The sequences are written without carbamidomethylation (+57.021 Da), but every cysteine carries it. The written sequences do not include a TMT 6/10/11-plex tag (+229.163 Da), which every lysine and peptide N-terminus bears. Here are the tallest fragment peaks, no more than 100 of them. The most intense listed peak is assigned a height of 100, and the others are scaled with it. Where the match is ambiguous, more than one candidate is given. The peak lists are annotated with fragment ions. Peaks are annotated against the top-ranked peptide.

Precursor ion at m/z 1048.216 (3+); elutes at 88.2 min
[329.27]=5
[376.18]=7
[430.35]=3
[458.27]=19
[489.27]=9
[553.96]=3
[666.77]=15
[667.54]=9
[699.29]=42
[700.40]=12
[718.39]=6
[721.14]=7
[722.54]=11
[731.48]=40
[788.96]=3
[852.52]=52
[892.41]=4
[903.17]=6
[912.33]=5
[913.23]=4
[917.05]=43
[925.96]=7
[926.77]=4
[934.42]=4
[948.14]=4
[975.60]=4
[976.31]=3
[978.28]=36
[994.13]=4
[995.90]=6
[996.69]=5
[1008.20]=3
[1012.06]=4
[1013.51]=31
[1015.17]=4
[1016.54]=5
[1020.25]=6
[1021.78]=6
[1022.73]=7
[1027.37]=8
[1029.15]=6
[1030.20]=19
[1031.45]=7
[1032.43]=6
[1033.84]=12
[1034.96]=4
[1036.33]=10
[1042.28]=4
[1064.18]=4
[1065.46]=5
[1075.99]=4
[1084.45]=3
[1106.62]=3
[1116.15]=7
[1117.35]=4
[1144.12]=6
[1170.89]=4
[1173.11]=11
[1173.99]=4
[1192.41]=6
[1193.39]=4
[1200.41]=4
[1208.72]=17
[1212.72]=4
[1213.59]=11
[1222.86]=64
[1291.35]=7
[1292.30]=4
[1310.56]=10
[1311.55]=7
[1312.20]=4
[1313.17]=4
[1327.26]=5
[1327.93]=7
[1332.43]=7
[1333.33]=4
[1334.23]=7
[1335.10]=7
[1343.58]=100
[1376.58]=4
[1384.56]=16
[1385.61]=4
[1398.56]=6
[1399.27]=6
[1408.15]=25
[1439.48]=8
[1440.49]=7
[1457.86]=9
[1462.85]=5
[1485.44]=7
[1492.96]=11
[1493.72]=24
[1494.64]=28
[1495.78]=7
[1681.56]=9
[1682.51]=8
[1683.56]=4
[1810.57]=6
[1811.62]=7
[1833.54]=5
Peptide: none found
Neutral mass: 3141.626 Da

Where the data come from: The biological material was derived from Mus musculus. Protease used: trypsin. Fragmented using CID. Low-resolution MS/MS; allow 0.5 m/z on fragment masses.